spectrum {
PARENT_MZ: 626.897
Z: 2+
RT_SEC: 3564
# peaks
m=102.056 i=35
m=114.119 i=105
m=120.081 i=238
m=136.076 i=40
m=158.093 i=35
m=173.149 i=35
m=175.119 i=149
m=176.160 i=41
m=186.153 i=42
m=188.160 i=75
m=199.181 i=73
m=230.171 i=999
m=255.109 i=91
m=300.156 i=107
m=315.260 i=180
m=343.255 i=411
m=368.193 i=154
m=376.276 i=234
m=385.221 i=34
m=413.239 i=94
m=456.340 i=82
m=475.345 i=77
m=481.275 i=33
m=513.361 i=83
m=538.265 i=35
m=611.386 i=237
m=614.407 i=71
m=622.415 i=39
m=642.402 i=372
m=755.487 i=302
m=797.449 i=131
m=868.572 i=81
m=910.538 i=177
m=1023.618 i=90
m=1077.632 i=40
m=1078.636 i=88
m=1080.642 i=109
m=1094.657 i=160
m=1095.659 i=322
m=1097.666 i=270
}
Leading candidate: [+229.1629]-LLGELILD[-18.0106]R [high]
Matched intensity: 65% | Order taken from the database: L7-D8
Annotated peaks: {"Imm-E": 102.056, "y1-NH3+": 158.093, "y1+": 175.119, "whole tag": 230.171, "y2-NH3+": 255.109, "internal LGE": 300.156, "a1+": 315.260, "b1+": 343.255, "y3-NH3+": 368.193, "y3+": 385.221, "internal LGEL": 413.239, "b2+": 456.340, "y4-NH3+": 481.275, "b3+": 513.361, "y5+": 611.386, "a4+": 614.407, "b4+": 642.402, "b5+": 755.487, "y7+": 797.449, "b6+": 868.572, "y8+": 910.538}

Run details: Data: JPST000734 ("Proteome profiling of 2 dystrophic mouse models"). The sample under study is from Mus musculus. The sample: strain: C57BL/6 background; material: tibialis anterior muscle; health: mixed: healthy and Duchenne muscular dystrophy models; time: 80 weeks of age; multiplexed genotypes: wild type, mdx, mdx52 (3 mice each); fraction: IEF fraction 38. Proteins were subjected to digestion with trypsin. Acquisition details: instrument Q Exactive, fragmentation HCD.